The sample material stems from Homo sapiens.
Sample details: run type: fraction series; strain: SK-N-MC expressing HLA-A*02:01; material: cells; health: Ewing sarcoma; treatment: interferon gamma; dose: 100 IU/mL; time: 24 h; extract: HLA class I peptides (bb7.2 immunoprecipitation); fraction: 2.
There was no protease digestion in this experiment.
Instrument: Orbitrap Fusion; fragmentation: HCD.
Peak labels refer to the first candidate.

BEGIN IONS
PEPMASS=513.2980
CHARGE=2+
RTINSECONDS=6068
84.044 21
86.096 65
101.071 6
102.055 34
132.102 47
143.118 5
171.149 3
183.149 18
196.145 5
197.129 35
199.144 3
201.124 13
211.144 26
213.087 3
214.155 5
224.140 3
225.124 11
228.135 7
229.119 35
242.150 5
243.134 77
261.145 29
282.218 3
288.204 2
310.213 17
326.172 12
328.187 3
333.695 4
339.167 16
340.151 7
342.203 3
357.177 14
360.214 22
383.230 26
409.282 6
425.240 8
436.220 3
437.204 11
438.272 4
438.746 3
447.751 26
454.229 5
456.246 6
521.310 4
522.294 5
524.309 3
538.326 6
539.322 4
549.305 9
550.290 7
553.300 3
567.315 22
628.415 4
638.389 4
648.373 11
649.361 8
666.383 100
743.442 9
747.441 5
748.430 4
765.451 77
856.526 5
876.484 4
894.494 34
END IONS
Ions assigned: 132.102 is y1 | 261.145 is y2 | 360.214 is y3 | 242.150 is b2 | 357.177 is b3 | 454.229 is b4 | 567.315 is b5 | 666.383 is b6 | 765.451 is b7 | 894.494 is b8 | 243.134 is y2-H2O | 342.203 is y3-H2O | 224.140 is b2-H2O | 225.124 is b2-NH3 | 339.167 is b3-H2O | 340.151 is b3-NH3 | 436.220 is b4-H2O | 437.204 is b4-NH3 | 549.305 is b5-H2O | 550.290 is b5-NH3 | 648.373 is b6-H2O | 649.361 is b6-NH3 | 747.441 is b7-H2O | 748.430 is b7-NH3 | 876.484 is b8-H2O | 101.071 is a1 | 214.155 is a2 | 539.322 is a5 | 638.389 is a6 | 171.149 is internal VV-CO | 183.149 is internal PL-CO | 199.144 is internal VV | 201.124 is internal LD-CO | 211.144 is internal PL | 213.087 is internal DP | 229.119 is internal LD | 310.213 is internal PLV | 326.172 is internal LDP | 328.187 is internal VVE | 409.282 is internal PLVV | 425.240 is internal DPLV | 538.326 is internal PLVVE | 84.044 is imm E-H2O | 86.096 is imm L/I | 102.055 is imm E
ID: QLDPLVVEL - very strong
Formula: C47H80N10O15 | Calculated monoisotopic mass: 1024.5805 Da | Bond coverage: 7 of 8 | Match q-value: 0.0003 | Protein: Ubiquitin carboxyl-terminal hydrolase 45 (USP45, Q70EL2) | Location: 237-245 | Order taken from the database: Q1-L2